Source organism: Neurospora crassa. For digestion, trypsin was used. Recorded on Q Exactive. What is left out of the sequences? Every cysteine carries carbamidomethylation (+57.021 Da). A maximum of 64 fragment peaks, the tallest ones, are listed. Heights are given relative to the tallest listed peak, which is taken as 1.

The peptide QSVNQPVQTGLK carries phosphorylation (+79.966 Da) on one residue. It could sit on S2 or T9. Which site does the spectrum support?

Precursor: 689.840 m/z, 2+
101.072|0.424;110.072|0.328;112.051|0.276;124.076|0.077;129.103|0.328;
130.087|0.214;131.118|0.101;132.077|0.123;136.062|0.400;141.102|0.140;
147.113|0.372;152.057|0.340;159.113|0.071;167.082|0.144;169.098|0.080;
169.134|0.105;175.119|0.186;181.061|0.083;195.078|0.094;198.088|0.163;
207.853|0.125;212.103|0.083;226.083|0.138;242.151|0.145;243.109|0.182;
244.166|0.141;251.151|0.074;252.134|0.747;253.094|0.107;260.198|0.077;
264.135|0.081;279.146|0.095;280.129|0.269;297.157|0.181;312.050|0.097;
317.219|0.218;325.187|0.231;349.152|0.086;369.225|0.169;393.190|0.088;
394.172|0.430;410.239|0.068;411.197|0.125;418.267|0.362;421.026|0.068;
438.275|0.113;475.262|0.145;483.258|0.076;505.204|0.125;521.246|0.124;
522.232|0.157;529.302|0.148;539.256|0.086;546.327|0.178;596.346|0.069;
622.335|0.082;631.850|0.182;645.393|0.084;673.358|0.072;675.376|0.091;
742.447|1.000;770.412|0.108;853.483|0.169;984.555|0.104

With the modification at S2, the peptide reads QS[Phospho]VNQPVQTGLK. Looking at y4 at 418.267, y5 at 546.327 and y7 at 742.447, the match is with S2, not with T9.

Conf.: near certain
Labelled peaks: y7 (742.447); a1 (101.072); y1 (147.113); y4 (418.267); y1-H2O (129.103); int QPV (325.187); y3 (317.219); y1-NH3 (130.087); b3-H3PO4 (297.157); y5 (546.327); y8-NH3 (853.483); b2-H3PO4 (198.088); y5-NH3 (529.302); b4-H3PO4 (411.197); y9 (984.555); b5-H3PO4 (539.256); y6 (645.393); y2 (260.198); int PVQTG (483.258); int PVQTGL (596.346)